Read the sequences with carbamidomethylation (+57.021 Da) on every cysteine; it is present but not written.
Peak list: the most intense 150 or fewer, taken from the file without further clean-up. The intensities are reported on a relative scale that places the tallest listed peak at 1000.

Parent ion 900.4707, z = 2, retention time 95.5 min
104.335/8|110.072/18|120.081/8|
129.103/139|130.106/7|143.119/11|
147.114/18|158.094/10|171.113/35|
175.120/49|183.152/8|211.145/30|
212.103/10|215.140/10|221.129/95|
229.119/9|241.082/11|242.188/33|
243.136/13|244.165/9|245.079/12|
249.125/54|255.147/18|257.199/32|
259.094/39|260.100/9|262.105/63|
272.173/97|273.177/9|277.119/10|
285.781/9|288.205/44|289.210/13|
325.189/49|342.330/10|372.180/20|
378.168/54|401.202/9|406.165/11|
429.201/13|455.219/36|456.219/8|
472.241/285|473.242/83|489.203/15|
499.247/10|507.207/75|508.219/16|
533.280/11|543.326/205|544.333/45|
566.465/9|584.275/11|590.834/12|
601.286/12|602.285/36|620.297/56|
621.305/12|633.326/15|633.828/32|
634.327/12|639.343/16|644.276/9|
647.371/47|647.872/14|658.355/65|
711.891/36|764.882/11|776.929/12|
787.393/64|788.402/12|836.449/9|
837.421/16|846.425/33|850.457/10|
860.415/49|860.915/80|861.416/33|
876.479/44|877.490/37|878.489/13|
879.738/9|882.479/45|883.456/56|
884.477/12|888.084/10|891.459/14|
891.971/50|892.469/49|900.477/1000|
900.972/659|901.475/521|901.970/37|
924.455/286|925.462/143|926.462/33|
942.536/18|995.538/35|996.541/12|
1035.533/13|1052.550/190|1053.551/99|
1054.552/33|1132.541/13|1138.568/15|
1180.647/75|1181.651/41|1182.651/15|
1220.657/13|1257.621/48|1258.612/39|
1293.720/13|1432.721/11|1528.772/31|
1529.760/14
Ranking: {"TFEELKKHEDSAIPR": 0.99}
Chemical formula: C79H126N22O26 | Calculated monoisotopic mass: 1798.9214 Da | Precursor mass error: +3.0 ppm | Intensity explained: 75% | Bonds covered: 11 of 14 | From protein: Cell division cycle 5-like protein (CDC5L, Q99459) | Location: 751-765 | Species: Homo sapiens | Observed mass: 1798.927 Da
Peak assignments:
m/z 175.120: y1
m/z 272.173: y2
m/z 543.326: y5
m/z 658.355: y6
m/z 787.393: y7
m/z 924.455: y8
m/z 1052.550: y9
m/z 1180.647: y10
m/z 590.834: y10^2
m/z 1293.720: y11
m/z 647.371: y11^2
m/z 711.891: y12^2
m/z 249.125: b2
m/z 378.168: b3
m/z 507.207: b4
m/z 620.297: b5
m/z 876.479: b7
m/z 1257.621: b10
m/z 1528.772: b13
m/z 764.882: b13^2
m/z 158.094: y1-17
m/z 255.147: y2-17
m/z 1035.533: y9-17
m/z 489.203: b4-18
m/z 602.285: b5-18
m/z 995.538: b8-18
m/z 221.129: a2
m/z 891.459: parent-18^2
m/z 891.971: parent-17^2
m/z 900.477: parent^2
m/z 211.145: int IP
m/z 215.140: int EL-28
m/z 241.082: int EE-18
m/z 242.188: int LK
m/z 243.136: int EL
m/z 245.079: int ED
m/z 257.199: int KK
m/z 259.094: int EE
m/z 277.119: int FE
m/z 372.180: int EEL
m/z 406.165: int FEE
m/z 110.072: imm H
m/z 120.081: imm F
m/z 260.100: int EE 13C
m/z 273.177: y2 13C
m/z 544.333: y5 13C
m/z 621.305: b5 13C
m/z 647.872: y11^2 13C
m/z 788.402: y7 13C
m/z 892.469: parent-17^2 13C
m/z 900.972: parent^2 13C
m/z 901.475: parent^2 13C2
m/z 901.970: parent^2 13C3
m/z 925.462: y8 13C
m/z 926.462: y8 13C2
m/z 996.541: b8-18 13C
m/z 1053.551: y9 13C
m/z 1054.552: y9 13C2
m/z 1181.651: y10 13C
m/z 1182.651: y10 13C2

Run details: Sample source (organism): Homo sapiens. Cleaved with trypsin. Fragmentation by HCD.